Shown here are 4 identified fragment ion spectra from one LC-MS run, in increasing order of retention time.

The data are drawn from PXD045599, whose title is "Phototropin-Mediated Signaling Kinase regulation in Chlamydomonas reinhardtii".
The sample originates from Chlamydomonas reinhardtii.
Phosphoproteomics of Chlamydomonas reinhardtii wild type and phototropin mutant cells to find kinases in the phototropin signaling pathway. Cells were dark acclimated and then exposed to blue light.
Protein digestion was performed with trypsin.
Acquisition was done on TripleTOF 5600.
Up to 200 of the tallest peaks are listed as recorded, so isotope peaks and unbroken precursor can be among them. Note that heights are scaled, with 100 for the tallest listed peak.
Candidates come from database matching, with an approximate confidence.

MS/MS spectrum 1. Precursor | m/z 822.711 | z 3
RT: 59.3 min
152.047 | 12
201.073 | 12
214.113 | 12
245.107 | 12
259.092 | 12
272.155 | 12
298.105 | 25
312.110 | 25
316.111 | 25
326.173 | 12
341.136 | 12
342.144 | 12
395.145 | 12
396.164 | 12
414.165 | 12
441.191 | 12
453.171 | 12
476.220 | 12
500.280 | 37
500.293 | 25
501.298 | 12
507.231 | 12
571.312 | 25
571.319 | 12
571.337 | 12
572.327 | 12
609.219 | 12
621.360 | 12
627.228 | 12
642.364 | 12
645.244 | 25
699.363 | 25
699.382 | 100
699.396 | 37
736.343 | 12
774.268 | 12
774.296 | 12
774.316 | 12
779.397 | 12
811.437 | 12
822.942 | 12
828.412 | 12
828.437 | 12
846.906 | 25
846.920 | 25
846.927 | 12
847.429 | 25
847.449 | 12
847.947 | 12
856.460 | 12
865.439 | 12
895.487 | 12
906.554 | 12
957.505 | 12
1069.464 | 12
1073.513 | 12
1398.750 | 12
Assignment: AEEGEEEPPTPLDDEEGAAPVER (90%)
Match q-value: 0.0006 | Precursor neutral mass: 2465.111 Da
Fragment ions: 298.105 (EEG-H2O internal) | 316.111 (EEG internal) | 500.280 (y4) | 571.319 (y5) | 627.228 (b6-H2O) | 642.364 (y6) | 645.244 (b6) | 699.382 (y7) | 774.268 (b7) | 828.412 (y8) | 846.906 (y16(2+))

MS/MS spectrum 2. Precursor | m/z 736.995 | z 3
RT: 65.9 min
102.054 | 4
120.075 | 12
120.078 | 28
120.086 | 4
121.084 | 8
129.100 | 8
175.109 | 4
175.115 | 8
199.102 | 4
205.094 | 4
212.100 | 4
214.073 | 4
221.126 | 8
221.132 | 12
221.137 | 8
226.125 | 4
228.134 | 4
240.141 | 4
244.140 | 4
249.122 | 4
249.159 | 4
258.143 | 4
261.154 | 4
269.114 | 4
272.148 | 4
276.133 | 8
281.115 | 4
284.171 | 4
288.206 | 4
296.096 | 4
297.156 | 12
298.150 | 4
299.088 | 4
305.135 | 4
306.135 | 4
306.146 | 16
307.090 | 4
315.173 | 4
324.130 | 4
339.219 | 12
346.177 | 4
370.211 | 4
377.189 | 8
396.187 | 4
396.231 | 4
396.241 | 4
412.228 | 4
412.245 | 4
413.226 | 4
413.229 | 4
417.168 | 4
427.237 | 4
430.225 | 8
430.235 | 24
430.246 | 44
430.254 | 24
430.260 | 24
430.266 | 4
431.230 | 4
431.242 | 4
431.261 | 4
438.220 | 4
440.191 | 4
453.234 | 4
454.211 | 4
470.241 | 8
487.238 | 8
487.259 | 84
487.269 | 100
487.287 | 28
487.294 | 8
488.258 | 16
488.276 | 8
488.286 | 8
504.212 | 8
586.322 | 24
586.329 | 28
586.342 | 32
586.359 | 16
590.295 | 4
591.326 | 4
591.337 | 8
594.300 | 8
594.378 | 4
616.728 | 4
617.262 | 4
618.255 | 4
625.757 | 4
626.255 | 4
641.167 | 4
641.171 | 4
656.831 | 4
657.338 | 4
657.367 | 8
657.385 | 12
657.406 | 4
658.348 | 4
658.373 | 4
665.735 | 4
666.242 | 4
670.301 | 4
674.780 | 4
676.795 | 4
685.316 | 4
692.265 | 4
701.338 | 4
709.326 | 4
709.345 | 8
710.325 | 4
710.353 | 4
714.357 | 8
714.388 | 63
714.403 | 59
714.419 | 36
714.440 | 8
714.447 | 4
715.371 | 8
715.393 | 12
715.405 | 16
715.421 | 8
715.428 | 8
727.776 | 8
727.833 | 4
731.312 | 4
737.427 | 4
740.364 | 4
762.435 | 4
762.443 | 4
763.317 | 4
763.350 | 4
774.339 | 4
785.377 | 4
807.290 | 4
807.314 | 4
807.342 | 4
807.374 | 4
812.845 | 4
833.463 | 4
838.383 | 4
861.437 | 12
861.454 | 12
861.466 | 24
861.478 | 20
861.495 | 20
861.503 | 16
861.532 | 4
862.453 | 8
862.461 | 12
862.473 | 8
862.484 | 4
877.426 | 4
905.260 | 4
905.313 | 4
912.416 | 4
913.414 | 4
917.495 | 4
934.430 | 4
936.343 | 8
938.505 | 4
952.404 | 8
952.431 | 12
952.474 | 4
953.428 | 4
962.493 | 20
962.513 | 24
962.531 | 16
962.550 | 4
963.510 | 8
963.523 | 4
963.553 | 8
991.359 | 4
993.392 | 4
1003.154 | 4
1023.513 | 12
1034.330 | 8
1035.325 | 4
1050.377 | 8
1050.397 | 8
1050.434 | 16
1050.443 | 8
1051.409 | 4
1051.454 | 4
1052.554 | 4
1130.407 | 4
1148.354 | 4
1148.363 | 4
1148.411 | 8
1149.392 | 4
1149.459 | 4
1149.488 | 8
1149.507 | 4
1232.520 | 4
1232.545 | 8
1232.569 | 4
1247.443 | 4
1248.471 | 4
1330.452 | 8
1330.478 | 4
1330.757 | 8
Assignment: RS(ph)LGS(ph)EDEGGVTFGAVGPTGR (99%)
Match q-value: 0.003 | Precursor neutral mass: 2207.963 Da
Fragment ions: 102.054 (Imm-E) | 120.078 (Imm-F) | 175.115 (y1) | 228.134 (GAV internal) | 258.143 (GVT internal) | 276.133 (FGA internal) | 306.146 (TFG internal) | 315.173 (y3-H2O) | 339.219 (b3-H3PO4) | 396.231 (b4-H3PO4) | 412.228 (y4-H2O) | 430.246 (y4) | 470.241 (y5-NH3) | 487.259 (y5) | 586.329 (y6) | 625.757 (b12-H3PO4(2+)) | 626.255 (b12-H3PO4(2+) 13C) | 657.367 (y7) | 665.735 (b12-H2O(2+)) | 666.242 (b12-NH3(2+)) | 692.265 (b6-H3PO4) | 701.338 (y15-H2O(2+)) | 714.388 (y8) | 731.312 (prec-NH3(3+)) | 763.317 (b15-H3PO4(2+)) | 807.314 (b7-H3PO4) | 812.845 (b16-H3PO4(2+)) | 861.454 (y9) | 934.430 (y19-H2O(2+)) | 936.343 (b8-H3PO4) | 962.513 (y10) | 963.510 (y10 13C) | 1034.330 (b8) | 1035.325 (b8 13C) | 1050.397 (b10-H3PO4) | 1051.409 (b10-H3PO4 13C) | 1148.363 (b10) | 1149.459 (b11-H3PO4) | 1247.443 (b11) | 1330.452 (b12-H2O)

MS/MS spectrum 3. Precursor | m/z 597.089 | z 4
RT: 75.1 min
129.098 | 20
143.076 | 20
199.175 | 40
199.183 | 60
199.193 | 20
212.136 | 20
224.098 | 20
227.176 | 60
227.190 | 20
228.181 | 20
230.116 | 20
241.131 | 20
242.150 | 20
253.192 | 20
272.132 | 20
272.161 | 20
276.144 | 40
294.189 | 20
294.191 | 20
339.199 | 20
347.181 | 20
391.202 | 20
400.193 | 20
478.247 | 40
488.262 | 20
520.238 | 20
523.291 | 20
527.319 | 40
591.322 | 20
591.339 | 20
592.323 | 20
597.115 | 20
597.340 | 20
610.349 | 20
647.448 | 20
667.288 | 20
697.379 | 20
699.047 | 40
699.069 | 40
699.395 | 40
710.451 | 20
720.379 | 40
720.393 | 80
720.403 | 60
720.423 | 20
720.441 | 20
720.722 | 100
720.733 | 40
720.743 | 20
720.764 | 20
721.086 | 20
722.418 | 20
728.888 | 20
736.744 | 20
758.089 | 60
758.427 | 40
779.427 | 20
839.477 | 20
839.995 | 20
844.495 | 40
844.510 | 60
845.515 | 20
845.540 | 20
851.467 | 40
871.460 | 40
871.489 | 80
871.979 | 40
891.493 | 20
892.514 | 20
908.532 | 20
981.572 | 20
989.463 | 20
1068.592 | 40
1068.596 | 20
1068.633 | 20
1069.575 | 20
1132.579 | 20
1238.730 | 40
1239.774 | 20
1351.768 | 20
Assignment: ILAAM(ox)KPGATLGLSHGFLLGVM(ox)R (90%)
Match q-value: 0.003 | Precursor neutral mass: 2384.327 Da
Fragment ions: 199.183 (a2) | 227.176 (b2) | 228.181 (b2 13C) | 230.116 (GAT internal) | 272.161 (TLG internal) | 478.247 (y4) | 523.291 (y9(2+)) | 591.322 (y5) | 699.395 (y13-H2O(2+)) | 720.393 (y21(3+)) | 758.089 (y22(3+)) | 758.427 (y22(3+) 13C) | 839.477 (y17-CH4SO(2+)) | 844.510 (y8-CH4SO) | 845.515 (y8-CH4SO 13C) | 851.467 (y7) | 871.460 (y17(2+)) | 891.493 (y8-NH3) | 981.572 (y9-CH4SO) | 1068.596 (y10-CH4SO) | 1132.579 (y10)

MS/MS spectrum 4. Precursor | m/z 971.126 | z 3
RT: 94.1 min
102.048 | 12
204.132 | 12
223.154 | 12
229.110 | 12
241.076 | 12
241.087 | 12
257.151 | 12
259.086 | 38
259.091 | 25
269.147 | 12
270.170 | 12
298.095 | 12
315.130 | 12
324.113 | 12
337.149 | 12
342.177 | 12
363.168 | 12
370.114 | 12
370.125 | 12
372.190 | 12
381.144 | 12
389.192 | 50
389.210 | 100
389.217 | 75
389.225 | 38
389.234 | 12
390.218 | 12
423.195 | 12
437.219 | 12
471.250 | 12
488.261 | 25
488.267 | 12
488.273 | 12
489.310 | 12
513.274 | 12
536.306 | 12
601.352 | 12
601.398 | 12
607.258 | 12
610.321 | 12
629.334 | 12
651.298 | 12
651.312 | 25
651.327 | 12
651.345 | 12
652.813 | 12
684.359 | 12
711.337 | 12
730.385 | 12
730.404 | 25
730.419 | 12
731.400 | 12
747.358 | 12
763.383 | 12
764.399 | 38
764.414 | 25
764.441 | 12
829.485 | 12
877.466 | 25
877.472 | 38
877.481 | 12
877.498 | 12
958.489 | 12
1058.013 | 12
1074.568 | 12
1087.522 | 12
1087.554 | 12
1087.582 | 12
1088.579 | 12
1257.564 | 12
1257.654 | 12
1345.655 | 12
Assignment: HLGDLDLLGS(ph)AGS(ph)GLEEEEVELVGQGK (90%)
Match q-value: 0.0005 | Precursor neutral mass: 2910.356 Da
Fragment ions: 204.132 (y2) | 223.154 (a2) | 342.177 (VGQG internal) | 372.190 (y4-NH3) | 389.217 (y4) | 390.218 (y4 13C) | 423.195 (b4) | 471.250 (y5-NH3) | 488.273 (y5) | 651.312 (b6) | 730.404 (y7) | 764.399 (b7) | 829.485 (y8) | 877.481 (b8) | 1074.568 (b11-H3PO4) | 1087.554 (y10) | 1345.655 (y12)